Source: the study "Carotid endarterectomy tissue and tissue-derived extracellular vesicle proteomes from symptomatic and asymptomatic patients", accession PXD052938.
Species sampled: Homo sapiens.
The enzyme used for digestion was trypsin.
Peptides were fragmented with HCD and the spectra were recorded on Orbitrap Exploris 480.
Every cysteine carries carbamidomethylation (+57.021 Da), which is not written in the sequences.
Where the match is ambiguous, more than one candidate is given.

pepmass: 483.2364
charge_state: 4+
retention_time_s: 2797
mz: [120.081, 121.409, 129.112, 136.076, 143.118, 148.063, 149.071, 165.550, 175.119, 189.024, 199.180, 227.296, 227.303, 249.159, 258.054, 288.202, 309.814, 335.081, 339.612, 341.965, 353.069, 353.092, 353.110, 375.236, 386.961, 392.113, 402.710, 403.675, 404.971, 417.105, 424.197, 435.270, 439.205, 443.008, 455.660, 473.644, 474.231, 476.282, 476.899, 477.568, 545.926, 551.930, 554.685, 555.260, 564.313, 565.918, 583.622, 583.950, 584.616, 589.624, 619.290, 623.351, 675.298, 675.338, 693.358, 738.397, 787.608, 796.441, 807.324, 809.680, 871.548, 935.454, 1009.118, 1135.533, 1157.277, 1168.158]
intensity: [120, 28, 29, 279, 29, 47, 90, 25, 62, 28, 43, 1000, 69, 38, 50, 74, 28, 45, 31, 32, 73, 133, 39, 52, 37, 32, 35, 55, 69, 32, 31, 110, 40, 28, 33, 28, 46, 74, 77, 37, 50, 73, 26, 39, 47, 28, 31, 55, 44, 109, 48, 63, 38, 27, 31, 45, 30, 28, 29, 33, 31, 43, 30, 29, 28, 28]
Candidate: YLDRYFHNQEEFLR (prob. 99%)
Calculated monoisotopic mass: 1928.9169 Da; Precursor error: -0.2 ppm; Bonds covered: 9 of 13; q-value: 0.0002; Protein: HLA class II histocompatibility antigen, DR beta 3 chain (HLA-DRB3, P79483); Location: 55-68; Measured neutral mass: 1928.916 Da; Order not fixed by the main ion series: D3-H7
Marked peaks:
- immonium F, 120.081
- immonium R, 129.112
- immonium Y, 136.076
- y1, 175.119
- a2, 249.159
- y2, 288.202
- y3, 435.270
- y12^3, 551.930
- b8^2, 555.260
- y4, 564.313
- y13^3, 589.624
- b9^2, 619.290
- b10-17^2, 675.298
- y5-18, 675.338
- y5, 693.358
- y7, 935.454